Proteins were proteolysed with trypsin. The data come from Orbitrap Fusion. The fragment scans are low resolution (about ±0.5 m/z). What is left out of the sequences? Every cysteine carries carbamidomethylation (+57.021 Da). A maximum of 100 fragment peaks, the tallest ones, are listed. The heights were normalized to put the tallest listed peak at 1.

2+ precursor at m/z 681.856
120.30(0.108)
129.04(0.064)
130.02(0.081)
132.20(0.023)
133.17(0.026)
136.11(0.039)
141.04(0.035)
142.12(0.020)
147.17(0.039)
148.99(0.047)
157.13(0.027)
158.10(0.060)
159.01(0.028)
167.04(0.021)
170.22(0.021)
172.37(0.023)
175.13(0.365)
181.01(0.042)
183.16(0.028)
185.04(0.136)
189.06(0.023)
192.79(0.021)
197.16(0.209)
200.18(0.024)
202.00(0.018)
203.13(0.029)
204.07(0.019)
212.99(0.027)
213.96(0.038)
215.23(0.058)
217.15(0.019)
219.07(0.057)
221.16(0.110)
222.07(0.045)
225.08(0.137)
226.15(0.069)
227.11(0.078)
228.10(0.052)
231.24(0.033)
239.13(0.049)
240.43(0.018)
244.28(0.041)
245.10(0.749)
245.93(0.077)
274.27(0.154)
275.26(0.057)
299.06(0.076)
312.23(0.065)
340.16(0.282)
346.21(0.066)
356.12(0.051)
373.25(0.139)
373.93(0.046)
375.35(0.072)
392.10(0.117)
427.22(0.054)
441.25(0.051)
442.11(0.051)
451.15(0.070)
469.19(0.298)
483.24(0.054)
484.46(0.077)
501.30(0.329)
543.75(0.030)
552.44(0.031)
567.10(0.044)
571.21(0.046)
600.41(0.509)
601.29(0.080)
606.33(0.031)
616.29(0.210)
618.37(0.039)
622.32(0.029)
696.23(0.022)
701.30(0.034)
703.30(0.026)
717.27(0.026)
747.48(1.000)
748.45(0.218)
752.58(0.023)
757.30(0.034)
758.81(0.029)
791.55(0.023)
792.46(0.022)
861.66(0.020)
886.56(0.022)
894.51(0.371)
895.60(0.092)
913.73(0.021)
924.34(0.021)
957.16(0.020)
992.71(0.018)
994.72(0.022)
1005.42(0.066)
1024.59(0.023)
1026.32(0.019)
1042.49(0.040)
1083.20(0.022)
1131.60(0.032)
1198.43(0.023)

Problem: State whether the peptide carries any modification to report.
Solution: Yes. Reportable: cyclisation to pyroglutamate on the N-terminus.

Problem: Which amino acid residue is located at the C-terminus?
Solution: Arginine (R).

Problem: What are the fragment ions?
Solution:
175.13	y1 +R
274.27	y2 +V
373.25	y3 +V
501.30	y4 +Q
600.41	y5 +V
747.48	y6 +F
894.51	y7 +F
225.08	b2 +[Gln->pyro-Glu]-QI
340.16	b3 +D
469.19	b4 +E
616.29	b5 +F
157.13	y1-18
158.10	y1-17
451.15	b4-18
197.16	a2
312.23	a3
441.25	a4
601.29	y5 M+1
748.45	y6 M+1
895.60	y7 M+1

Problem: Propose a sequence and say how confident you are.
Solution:
* [Gln->pyro-Glu]-QIDEFFVQVVR (near certain)

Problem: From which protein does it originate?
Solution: Response regulator receiver (MSMEI_5970, I7FU65), residues 134 to 144.